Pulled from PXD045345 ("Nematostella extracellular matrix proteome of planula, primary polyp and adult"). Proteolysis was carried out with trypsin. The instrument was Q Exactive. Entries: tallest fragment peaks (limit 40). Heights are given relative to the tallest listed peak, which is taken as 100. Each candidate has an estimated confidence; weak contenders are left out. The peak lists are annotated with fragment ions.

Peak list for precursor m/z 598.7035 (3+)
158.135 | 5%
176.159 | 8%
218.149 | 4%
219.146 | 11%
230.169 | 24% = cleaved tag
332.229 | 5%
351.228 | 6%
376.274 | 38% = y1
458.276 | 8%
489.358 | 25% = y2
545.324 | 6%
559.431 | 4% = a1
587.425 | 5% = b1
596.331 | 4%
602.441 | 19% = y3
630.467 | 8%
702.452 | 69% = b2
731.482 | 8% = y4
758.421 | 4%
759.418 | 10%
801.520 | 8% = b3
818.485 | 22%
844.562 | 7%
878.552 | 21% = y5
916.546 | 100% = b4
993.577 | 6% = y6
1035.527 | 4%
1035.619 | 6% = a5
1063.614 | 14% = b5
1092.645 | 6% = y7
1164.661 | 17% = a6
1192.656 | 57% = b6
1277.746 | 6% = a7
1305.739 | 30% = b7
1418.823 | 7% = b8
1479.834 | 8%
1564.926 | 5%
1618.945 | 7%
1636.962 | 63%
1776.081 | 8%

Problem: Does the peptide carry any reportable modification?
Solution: Yes, the peptide carries a TMT 6/10/11-plex tag on the N-terminus, a TMT 6/10/11-plex tag on K1 and a TMT 6/10/11-plex tag on K9.

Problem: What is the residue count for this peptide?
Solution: Number of residues: 9.

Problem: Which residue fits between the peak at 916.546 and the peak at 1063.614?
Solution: The spacing of 147.068 matches phenylalanine (F), whose residue mass is 147.068.

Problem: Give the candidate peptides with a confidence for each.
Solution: [TMT6plex]-K[TMT6plex]DVDFELIK[TMT6plex], 99%